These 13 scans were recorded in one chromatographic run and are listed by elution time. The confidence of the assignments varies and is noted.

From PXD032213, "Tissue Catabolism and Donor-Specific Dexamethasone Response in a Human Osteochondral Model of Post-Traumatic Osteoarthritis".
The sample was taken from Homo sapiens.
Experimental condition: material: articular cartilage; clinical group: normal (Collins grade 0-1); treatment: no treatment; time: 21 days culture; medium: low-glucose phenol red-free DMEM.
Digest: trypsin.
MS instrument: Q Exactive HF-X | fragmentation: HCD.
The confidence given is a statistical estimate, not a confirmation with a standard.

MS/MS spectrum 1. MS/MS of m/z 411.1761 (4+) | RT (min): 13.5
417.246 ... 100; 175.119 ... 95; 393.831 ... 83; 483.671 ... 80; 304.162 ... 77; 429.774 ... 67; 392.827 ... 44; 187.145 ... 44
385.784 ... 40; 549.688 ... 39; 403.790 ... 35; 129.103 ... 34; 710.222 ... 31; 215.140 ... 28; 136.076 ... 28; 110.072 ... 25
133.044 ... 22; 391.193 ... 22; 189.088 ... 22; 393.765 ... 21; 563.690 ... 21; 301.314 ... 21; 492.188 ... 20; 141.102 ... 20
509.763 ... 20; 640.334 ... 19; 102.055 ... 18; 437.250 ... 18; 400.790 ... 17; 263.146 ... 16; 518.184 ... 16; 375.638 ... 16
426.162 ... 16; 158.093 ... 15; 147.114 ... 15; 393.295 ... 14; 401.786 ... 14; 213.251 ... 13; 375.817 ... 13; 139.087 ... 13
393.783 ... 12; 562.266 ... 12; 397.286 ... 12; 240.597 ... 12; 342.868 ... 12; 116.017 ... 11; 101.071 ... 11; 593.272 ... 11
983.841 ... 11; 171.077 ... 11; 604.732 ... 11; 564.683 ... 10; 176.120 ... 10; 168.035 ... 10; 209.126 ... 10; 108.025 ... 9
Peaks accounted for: 175.119 y1; 304.162 y2; 417.246 y3; 209.126 y3++; 426.162 b7++; 483.671 b8++; 563.690 b9++; 158.093 y1-NH3; 189.088 a2; 102.055 imm. E; 110.072 imm. H; 133.044 imm. C(cam)
Top hit: SEC(+57.02)HEHADC(+57.02)VLER - 0.99
Monoisotopic mass: 1640.6671 Da
Protein match: Cartilage oligomeric matrix protein (COMP, P49747)
Position in protein: 235-247
Species: Homo sapiens

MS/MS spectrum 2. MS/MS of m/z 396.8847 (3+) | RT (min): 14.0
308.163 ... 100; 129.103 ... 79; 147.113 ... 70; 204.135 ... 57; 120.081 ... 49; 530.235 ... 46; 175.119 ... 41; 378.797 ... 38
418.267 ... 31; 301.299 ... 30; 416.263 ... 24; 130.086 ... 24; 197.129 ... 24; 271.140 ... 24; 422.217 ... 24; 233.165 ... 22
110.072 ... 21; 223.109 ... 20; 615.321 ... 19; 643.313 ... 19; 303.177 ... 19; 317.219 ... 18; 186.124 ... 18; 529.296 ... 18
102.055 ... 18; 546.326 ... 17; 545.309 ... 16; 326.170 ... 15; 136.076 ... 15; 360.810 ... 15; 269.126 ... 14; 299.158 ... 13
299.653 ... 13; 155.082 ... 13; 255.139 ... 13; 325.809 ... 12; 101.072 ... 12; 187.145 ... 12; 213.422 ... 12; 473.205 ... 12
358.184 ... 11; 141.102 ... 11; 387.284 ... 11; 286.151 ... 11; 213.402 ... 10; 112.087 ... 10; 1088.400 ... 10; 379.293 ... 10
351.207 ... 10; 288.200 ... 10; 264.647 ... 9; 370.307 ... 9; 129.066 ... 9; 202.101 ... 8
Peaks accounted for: 147.113 y1; 204.135 y2; 317.219 y3; 418.267 y4; 546.326 y5; 358.184 b3; 530.235 b5; 643.313 b6; 129.103 y1-H2O; 130.086 y1-NH3; 186.124 y2-H2O; 529.296 y5-NH3; 615.321 a6; 101.072 imm. Q; 112.087 imm. R-NH3
Top hit: SNRN(+0.98)GIQTIGK - 0.98
Monoisotopic mass: 1187.6258 Da
Protein match: Cysteine-rich secretory protein LCCL domain-containing 1 (CRISPLD1, Q9H336)
Position in protein: 367-377
Species: Homo sapiens

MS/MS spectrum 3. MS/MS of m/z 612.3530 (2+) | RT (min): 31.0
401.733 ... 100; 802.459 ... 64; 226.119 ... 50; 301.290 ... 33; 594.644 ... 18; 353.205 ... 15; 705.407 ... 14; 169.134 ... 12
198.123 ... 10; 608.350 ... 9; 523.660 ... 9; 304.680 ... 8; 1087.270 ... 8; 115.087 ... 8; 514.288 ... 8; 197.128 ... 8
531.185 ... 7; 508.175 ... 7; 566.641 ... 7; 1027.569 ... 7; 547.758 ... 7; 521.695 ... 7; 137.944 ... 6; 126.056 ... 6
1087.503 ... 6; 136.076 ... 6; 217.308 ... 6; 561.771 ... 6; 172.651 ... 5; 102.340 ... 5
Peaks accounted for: 608.350 y6; 304.680 y6++; 705.407 y7; 353.205 y7++; 802.459 y8; 401.733 y8++; 1027.569 y10; 514.288 y10++; 197.128 b2; 169.134 a2; 198.123 int(PQ-CO); 226.119 int(PQ)
Top hit: PVPQPPPAAPPR - 0.80

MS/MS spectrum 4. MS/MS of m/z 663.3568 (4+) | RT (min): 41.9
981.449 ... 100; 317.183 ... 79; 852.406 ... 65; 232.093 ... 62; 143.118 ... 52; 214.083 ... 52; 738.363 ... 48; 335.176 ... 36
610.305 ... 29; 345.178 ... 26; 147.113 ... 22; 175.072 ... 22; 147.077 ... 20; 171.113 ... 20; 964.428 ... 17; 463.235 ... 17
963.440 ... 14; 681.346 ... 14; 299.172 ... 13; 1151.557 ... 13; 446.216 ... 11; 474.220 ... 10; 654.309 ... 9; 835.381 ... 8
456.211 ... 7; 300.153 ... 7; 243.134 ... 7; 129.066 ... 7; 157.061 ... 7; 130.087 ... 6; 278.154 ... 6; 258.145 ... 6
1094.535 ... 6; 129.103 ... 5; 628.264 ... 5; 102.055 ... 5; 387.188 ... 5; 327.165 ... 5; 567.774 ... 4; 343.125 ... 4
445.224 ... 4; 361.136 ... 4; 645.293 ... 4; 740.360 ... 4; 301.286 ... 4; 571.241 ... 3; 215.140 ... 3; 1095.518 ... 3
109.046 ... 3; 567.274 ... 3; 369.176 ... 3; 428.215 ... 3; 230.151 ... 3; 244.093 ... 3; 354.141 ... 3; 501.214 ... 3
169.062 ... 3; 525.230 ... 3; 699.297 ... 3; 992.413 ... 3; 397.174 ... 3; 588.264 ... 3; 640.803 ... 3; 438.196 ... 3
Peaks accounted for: 147.113 y1; 278.154 y2; 335.176 y3; 463.235 y4; 610.305 y5; 681.346 y6; 738.363 y7; 852.406 y8; 981.449 y9; 1094.535 y10; 1151.557 y11; 129.103 y1-H2O; 130.087 y1-NH3; 445.224 y4-H2O; 835.381 y8-NH3; 963.440 y9-H2O; 964.428 y9-NH3; 567.274 y11-H2O++; 654.309 y13-H2O++; 129.066 int(GA); 143.118 int(LG-CO); 147.077 int(SS-CO); 157.061 int(SS-H2O); 171.113 int(LG); 175.072 int(SS); 214.083 int(SSG-H2O); 215.140 int(IE-CO); 232.093 int(SSG); 243.134 int(IE); 244.093 int(EN); 258.145 int(SGI); 345.178 int(SSGI); 387.188 int(SGIE); 102.055 imm. E; 567.774 y11-H2O++ iso1
Top hit: MIVIELGTNP(+15.99)LKSSGIENGAFQGMK - 0.60; M(+15.99)IVIELGTNPLKSSGIENGAFQGMK - 0.30
The doubt is over which residue is modified.
Protein match: Decorin (DCN, P07585)
Position in protein: 176-200
Species: Homo sapiens

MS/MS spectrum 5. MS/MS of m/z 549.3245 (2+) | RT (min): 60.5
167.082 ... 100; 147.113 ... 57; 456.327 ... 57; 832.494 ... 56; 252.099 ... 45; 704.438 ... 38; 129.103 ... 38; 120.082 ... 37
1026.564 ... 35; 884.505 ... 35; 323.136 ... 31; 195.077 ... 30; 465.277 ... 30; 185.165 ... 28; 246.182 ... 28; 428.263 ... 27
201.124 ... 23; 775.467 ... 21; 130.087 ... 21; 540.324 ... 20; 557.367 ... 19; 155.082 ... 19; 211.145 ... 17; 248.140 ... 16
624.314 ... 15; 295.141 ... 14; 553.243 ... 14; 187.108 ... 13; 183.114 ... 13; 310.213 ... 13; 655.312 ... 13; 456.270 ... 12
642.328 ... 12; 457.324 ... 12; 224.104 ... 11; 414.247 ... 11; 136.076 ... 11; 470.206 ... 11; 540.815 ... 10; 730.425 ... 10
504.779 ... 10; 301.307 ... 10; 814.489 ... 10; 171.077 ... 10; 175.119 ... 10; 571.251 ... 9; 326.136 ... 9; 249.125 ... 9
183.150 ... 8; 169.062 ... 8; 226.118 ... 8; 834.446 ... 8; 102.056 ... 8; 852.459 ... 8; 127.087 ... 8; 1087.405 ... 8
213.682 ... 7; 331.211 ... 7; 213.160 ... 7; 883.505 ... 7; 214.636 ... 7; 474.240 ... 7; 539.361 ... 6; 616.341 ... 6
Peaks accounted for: nothing assigned
Top hit: no peptide assigned

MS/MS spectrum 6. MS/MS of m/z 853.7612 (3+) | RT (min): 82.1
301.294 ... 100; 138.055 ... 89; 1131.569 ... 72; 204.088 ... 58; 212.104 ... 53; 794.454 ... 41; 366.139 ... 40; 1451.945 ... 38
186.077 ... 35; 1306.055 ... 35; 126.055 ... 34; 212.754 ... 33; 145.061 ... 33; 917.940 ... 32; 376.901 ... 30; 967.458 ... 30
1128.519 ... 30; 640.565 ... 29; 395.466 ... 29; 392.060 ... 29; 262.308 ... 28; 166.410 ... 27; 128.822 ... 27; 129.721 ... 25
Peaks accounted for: 1131.569 y10; 917.940 y16++; 967.458 y17++; 145.061 b2
Top hit: SGAPNVVVVM(+15.99)VDGWPTDKVEEASR selected as M+1 - 0.50

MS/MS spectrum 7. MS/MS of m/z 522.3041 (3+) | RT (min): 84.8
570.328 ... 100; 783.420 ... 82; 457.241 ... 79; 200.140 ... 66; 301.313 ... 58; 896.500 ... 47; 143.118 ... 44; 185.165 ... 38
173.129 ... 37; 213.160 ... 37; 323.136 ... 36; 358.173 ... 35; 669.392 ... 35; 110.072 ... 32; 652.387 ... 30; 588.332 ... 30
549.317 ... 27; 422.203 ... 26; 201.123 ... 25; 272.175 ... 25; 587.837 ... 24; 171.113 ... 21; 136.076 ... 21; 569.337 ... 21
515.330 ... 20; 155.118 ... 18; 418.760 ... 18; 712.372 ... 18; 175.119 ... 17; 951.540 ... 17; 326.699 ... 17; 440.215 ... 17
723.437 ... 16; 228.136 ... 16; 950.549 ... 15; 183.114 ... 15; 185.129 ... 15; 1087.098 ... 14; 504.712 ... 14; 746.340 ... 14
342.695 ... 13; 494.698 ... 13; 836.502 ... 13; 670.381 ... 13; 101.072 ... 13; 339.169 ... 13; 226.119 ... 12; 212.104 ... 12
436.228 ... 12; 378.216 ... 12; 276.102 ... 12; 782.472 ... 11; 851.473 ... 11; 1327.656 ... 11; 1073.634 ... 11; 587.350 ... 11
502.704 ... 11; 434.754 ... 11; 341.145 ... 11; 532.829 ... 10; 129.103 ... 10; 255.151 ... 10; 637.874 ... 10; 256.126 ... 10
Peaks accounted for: 358.173 y3; 457.241 y4; 570.328 y5; 669.392 y6; 782.472 y7; 171.113 b2; 436.228 b4; 549.317 b5; 712.372 b6; 783.420 b7; 896.500 b8; 129.103 y1-H2O; 226.119 y2-H2O; 341.145 y3-NH3; 440.215 y4-NH3; 836.502 y8-NH3; 652.387 b12-H2O++; 143.118 a2; 185.129 int(AL); 185.165 int(LV-CO); 213.160 int(LV); 101.072 imm. Q; 110.072 imm. H; 136.076 imm. Y
Top hit: GLQHLYALVLVNN(-17.03)K - 0.60; GLQHLYALVLVN(-17.03)NK - 0.15
The doubt is over which residue is modified.

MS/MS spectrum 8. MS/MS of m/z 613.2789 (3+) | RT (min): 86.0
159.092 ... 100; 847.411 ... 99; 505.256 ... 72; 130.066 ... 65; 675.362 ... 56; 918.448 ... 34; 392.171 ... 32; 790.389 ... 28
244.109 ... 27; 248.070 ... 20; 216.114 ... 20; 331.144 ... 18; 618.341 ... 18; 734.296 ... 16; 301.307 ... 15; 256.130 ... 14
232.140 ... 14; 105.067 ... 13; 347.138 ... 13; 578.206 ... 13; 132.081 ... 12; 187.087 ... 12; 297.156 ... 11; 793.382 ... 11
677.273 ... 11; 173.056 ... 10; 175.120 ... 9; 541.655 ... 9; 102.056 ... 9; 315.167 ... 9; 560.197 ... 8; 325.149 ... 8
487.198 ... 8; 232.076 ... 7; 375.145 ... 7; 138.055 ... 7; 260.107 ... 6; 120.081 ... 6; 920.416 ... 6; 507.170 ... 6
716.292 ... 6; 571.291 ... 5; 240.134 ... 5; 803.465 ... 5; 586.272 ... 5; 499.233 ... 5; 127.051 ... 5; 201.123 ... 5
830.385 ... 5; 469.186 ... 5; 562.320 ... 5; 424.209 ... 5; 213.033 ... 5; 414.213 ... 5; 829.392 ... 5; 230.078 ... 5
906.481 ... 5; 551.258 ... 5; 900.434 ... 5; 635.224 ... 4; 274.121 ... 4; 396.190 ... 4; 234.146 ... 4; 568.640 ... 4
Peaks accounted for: 175.120 y1; 232.140 y2; 392.171 y3; 505.256 y4; 618.341 y5; 675.362 y6; 790.389 y7; 847.411 y8; 424.209 y8++; 918.448 y9; 248.070 b2; 347.138 b3; 507.170 b4; 578.206 b5; 677.273 b6; 734.296 b7; 375.145 y3-NH3; 830.385 y8-NH3; 560.197 b5-H2O; 716.292 b7-H2O; 173.056 int(GN(+0.98)); 216.114 int(GW-CO); 230.078 int(GN(+0.98)G); 232.076 int(C(+57.02)A); 244.109 int(GW); 260.107 int(C(+57.02)V); 274.121 int(LC(+57.02)); 331.144 int(VC(+57.02)A); 414.213 int(AVGW); 159.092 imm. W
Top hit: SC(+57.02)VC(+57.02)AVGWAGN(+0.98)GILC(+57.02)GR - 0.99
Monoisotopic mass: 1836.8069 Da
Protein match: Cartilage oligomeric matrix protein (COMP, P49747)
Position in protein: 252-268
Species: Homo sapiens

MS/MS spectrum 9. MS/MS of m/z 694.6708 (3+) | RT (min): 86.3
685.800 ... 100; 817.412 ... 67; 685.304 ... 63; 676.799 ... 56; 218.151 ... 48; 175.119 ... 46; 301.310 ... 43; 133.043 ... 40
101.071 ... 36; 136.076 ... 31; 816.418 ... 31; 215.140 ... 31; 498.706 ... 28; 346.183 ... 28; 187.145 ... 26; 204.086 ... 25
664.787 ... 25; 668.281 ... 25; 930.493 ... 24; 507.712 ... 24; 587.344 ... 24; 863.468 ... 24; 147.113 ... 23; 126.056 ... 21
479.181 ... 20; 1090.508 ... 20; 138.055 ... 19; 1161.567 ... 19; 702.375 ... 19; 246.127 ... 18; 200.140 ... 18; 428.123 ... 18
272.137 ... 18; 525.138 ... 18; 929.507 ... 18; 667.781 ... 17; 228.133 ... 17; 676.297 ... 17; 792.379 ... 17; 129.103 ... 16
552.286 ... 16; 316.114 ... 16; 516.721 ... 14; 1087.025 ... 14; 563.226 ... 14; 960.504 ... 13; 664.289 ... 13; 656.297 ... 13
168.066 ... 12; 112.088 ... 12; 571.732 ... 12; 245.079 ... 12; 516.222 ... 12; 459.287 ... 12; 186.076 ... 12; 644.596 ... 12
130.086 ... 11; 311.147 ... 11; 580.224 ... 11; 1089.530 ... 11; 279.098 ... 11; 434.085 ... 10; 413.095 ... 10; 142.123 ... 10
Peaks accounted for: 147.113 y1; 218.151 y2; 459.287 y4; 587.344 y6; 702.375 y7; 817.412 y8; 930.493 y9; 1090.508 y10; 1161.567 y11; 215.140 b2; 792.379 b7; 129.103 y1-H2O; 130.086 y1-NH3; 200.140 y2-H2O; 187.145 a2; 316.114 int(DEA); 479.181 int(YDEA); 101.071 imm. Q; 133.043 imm. C(cam); 136.076 imm. Y
Top hit: LTYDEAVQAC(+57.02)LN(+0.98)DGAQIAK selected as M+1 - 0.90
Monoisotopic mass: 2079.9783 Da
Protein match: Hyaluronan and proteoglycan link protein 1 (HAPLN1, P10915)
Position in protein: 270-288
Species: Homo sapiens

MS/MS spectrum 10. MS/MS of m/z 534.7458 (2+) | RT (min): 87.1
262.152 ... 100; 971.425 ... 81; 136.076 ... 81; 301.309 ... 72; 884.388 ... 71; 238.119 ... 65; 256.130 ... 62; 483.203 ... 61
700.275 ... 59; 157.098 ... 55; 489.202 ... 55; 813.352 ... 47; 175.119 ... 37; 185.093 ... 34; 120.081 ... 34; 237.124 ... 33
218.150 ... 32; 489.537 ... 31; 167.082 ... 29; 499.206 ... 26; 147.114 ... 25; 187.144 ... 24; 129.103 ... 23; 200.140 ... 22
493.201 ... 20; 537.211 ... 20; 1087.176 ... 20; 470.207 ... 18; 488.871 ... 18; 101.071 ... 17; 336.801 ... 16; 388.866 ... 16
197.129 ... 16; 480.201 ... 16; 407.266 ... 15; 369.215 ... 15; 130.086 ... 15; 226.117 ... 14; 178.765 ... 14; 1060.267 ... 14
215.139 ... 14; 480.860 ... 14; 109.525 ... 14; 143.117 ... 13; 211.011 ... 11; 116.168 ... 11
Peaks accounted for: 175.119 y1; 262.152 y2; 537.211 y4; 700.275 y5; 813.352 y6; 884.388 y7; 971.425 y8; 185.093 b2; 256.130 b3; 369.215 b4; 167.082 b2-H2O; 238.119 b3-H2O; 157.098 a2; 136.076 imm. Y
Top hit: PSALYC(+57.02)DSR - 0.99
Monoisotopic mass: 1067.4706 Da
Protein match: Prolargin (PRELP, P51888)
Position in protein: 84-92
Species: Homo sapiens

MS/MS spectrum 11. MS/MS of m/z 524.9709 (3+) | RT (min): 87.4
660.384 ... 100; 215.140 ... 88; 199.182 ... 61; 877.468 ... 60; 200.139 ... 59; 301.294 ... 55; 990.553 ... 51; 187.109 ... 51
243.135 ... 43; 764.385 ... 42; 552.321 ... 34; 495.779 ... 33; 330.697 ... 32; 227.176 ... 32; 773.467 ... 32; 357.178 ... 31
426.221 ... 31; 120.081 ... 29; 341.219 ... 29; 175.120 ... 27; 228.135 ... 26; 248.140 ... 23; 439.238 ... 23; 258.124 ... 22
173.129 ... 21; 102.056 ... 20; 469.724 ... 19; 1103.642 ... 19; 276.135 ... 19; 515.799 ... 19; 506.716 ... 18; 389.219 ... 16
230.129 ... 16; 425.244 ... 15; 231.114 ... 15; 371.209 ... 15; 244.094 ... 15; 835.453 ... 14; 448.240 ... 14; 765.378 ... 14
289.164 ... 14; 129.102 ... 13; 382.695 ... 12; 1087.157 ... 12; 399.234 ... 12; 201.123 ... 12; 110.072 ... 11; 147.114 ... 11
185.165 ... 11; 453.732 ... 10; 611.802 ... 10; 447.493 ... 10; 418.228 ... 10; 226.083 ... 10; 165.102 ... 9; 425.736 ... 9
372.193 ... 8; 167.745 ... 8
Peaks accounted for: 175.120 y1; 289.164 y2; 426.221 y3; 764.385 y6; 382.695 y6++; 877.468 y7; 439.238 y7++; 990.553 y8; 495.779 y8++; 1103.642 y9; 552.321 y9++; 243.135 b2; 357.178 b3; 215.140 a2; 341.219 int(NLL); 102.056 imm. E; 110.072 imm. H
Top hit: LENLLLLD(-18.01)LQHNR - 0.85
Monoisotopic mass: 1571.8784 Da
Protein match: Prolargin (PRELP, P51888)
Position in protein: 194-206
Species: Homo sapiens

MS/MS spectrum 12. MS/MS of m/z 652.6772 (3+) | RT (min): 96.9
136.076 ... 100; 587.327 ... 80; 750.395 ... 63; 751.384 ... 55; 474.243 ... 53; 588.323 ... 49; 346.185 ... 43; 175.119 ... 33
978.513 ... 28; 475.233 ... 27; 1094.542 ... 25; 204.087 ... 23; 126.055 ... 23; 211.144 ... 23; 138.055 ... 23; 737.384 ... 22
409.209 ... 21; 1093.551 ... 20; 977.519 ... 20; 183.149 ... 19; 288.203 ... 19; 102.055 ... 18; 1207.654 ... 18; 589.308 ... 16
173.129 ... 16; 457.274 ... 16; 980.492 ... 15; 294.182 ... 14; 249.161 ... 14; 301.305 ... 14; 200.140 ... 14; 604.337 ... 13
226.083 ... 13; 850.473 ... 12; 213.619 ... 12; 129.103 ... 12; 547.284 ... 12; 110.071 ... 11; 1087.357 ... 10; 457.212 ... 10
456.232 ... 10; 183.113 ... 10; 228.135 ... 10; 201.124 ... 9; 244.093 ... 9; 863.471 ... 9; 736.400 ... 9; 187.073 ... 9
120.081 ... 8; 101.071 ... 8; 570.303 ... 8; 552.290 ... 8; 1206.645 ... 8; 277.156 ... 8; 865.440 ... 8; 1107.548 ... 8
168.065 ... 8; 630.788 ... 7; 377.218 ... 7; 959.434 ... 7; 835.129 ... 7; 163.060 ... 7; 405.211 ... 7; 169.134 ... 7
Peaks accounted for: 175.119 y1; 346.185 y3; 474.243 y4; 587.327 y5; 750.395 y6; 863.471 y7; 977.519 y8; 211.144 b2; 737.384 b7; 850.473 b8; 1093.551 b10; 1206.645 b11; 456.232 y4-H2O; 457.212 y4-NH3; 570.303 y5-NH3; 604.337 b6-H2O; 183.149 a2; 978.513 precursor++; 200.140 int(NL-CO); 226.083 int(EN-H2O); 228.135 int(NL); 244.093 int(EN); 249.161 int(LY-CO); 277.156 int(LY); 294.182 int(PPV); 101.071 imm. Q; 102.055 imm. E; 136.076 imm. Y
Top hit: IPPVNTN(+0.98)LENLYLQGNR - 0.50; IPPVN(+0.98)TNLENLYLQGNR - 0.20; IPPVNTNLEN(+0.98)LYLQGNR - 0.20
The doubt is over which residue is modified.
Protein match: Fibromodulin (FMOD, Q06828)
Position in protein: 308-324
Species: Homo sapiens

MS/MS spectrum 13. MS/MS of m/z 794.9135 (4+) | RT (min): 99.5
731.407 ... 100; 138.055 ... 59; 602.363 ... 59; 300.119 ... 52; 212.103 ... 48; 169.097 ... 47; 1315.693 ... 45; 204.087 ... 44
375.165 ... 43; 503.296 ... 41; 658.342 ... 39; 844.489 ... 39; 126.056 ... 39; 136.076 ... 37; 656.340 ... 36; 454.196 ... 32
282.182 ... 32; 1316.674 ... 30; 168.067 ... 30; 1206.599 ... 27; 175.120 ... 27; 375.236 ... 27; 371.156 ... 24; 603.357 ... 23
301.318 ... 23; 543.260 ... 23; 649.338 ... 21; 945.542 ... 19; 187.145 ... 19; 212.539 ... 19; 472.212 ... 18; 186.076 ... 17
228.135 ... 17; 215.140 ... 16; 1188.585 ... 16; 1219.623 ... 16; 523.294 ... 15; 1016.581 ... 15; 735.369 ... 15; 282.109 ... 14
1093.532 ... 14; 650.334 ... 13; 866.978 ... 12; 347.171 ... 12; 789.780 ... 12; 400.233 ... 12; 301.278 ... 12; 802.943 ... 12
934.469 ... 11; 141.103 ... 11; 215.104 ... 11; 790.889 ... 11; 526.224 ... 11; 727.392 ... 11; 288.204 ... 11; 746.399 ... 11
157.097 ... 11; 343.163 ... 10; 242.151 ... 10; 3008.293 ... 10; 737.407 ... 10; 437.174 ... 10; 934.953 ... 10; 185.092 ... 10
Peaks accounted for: 175.120 y1; 288.204 y2; 375.236 y3; 503.296 y4; 602.363 y5; 731.407 y6; 844.489 y7; 945.542 y8; 1016.581 y9; 1315.693 y12; 658.342 y12++; 215.104 b2; 1093.532 b10; 1206.599 b11; 790.889 b14++; 649.338 y12-H2O++; 1188.585 b11-H2O; 282.109 int(PSD-H2O); 282.182 int(PAI); 300.119 int(PSD); 371.156 int(PSDA); 543.260 int(PNYPA); 656.340 int(PNYPAI); 136.076 imm. Y
Top hit: VN(+0.98)SAYQDKVSLPNYPAIPSDATLEVQSLR - 0.95
Monoisotopic mass: 3175.6037 Da
Protein match: Aggrecan core protein (ACAN, P16112)
Position in protein: 96-124
Species: Homo sapiens